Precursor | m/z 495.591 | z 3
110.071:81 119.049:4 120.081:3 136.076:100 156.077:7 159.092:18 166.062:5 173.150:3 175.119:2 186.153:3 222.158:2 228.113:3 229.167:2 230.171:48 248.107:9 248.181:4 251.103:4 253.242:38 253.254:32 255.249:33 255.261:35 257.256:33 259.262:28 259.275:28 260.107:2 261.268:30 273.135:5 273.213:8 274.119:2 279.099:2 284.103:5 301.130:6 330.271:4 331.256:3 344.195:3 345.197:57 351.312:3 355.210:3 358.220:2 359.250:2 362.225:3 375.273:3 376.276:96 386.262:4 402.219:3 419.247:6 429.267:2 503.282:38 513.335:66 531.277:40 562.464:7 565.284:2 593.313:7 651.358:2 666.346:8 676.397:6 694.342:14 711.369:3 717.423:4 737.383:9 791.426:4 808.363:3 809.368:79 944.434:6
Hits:
  [+229.1629]-DWYDYHK[+229.1629]	0.99
Mods: a TMT 6/10/11-plex tag on the N-terminus and a TMT 6/10/11-plex tag on K7; Formula: C65[13C]8H99N13[15N]2O18; Calculated mass: 1483.7502 Da; Intensity explained: 62%; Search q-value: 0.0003; Order not shown by the fragments: none
Peak annotations:
| m/z | ion |
|---|---|
| 136.076 | Y immonium |
| 376.276 | y1 |
| 110.071 | H immonium |
| 809.368 | b4 |
| 513.335 | y2 |
| 345.197 | b1 |
| 230.171 | cleaved tag |
| 531.277 | b2 |
| 503.282 | a2 |
| 159.092 | W immonium |
| 694.342 | b3 |
| 666.346 | a3 |
| 301.130 | int(YH) |
| 676.397 | y3 |
| 273.135 | int(YH-CO) |
| 791.426 | y4 |
| 251.103 | int(YD-CO) |
| 359.250 | y1-NH3 |
| 279.099 | int(YD) |

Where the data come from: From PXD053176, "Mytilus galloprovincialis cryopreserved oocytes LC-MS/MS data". Sample origin: Mytilus galloprovincialis. The sample: material: oocytes; multiplexed conditions: seawater control, DMSO 1.5 M, ethylene glycol 1.5 M, each cryoprotectant with flash freezing or monitored slow freezing; fraction: 4. Proteolysis: trypsin. Acquisition was done on LTQ Orbitrap Elite.